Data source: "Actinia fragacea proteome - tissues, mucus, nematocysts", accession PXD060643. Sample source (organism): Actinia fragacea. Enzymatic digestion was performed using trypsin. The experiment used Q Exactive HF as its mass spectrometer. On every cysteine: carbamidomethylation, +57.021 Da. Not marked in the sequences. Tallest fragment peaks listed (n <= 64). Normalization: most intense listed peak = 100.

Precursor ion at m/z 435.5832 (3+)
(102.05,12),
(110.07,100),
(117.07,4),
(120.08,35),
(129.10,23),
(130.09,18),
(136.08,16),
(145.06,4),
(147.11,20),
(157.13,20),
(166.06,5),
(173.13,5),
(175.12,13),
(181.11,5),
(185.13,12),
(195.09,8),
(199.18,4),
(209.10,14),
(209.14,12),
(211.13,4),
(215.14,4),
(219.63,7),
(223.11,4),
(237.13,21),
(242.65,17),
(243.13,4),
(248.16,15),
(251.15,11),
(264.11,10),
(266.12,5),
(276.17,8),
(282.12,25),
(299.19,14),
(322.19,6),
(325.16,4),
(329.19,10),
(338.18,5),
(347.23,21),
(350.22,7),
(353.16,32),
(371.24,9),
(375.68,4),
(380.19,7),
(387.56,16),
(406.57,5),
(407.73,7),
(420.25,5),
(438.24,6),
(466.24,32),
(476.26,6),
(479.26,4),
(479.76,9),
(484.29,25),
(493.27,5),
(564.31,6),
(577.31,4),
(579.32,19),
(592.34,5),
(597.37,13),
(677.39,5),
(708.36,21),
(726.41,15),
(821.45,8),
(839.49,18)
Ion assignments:
147.11 → y1
248.16 → y2
347.23 → y3
484.29 → y4
242.65 → y4++
597.37 → y5
299.19 → y5++
726.41 → y6
839.49 → y7
420.25 → y7++
387.56 → y10+++
406.57 → y11+++
145.06 → b2
282.12 → b3
353.16 → b4
466.24 → b5
579.32 → b6
708.36 → b7
821.45 → b8
479.76 → b9++
129.10 → y1-H2O
130.09 → y1-NH3
264.11 → b3-H2O
117.07 → a2
325.16 → a4
438.24 → a5
157.13 → int. AI-CO
181.11 → int. HA-CO
185.13 → int. AI
195.09 → int. GH
209.10 → int. HA
209.14 → int. HV-CO
215.14 → int. LE-CO
237.13 → int. HV
243.13 → int. LE
251.15 → int. IH
266.12 → int. GHA
322.19 → int. HAI
338.18 → int. HVT
350.22 → int. IHV
380.19 → int. EIH
479.26 → int. EIHV
493.27 → int. LEIH
102.05 → Imm-E
110.07 → Imm-H
What it could be:
  SGHAILEIHVTK - almost certain
PTMs: none | Theoretical neutral mass: 1303.7248 Da | Share of listed intensity explained: 81% | Cleavages seen: 11 of 11 | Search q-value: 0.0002 | Precursor neutral mass: 1303.728 Da